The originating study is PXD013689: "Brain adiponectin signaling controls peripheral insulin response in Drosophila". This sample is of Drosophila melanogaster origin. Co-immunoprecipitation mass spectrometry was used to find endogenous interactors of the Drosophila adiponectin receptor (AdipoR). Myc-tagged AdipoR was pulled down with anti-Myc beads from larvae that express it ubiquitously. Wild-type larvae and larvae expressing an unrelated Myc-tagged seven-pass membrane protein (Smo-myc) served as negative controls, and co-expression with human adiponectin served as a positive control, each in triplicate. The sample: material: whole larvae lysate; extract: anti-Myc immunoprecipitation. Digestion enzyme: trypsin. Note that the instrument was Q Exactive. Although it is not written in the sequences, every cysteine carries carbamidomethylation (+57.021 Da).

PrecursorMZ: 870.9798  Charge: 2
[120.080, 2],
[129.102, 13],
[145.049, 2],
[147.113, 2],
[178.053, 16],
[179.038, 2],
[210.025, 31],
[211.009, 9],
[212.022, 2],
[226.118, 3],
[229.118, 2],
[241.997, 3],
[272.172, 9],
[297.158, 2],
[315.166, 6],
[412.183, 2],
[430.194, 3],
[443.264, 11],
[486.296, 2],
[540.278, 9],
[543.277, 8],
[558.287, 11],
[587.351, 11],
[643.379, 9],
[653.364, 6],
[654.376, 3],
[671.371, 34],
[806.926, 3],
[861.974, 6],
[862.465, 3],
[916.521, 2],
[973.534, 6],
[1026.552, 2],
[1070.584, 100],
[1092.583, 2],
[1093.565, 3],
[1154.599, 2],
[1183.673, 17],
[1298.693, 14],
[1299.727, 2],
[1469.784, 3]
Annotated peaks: internal DI at 229.118; y2 at 272.172; b3-H2O at 297.158; b3 at 315.166; internal GEKD at 430.194; b4 at 443.264; b5-H2O at 540.278; b5 at 558.287; y5 at 587.351; a6 at 643.379; b6-H2O at 653.364; b6 at 671.371; y15 2+ at 806.926; parent-H2O 2+ at 861.974; parent-NH3 2+ at 862.465; y9 at 973.534; y10 at 1070.584; b11 at 1154.599; y11 at 1183.673; y12 at 1298.693; b14 at 1469.784
What it could be:
1) KGEKDIPGLTDTTIPR (confidence 99%)
Theoretical neutral mass: 1739.9418 Da; Precursor mass error: +1.9 ppm; Share of listed intensity explained: 71%; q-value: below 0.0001; Observed mass: 1739.945 Da; Order not shown by the fragments: G2-E3, G8-D11, T12-I14, P15-R16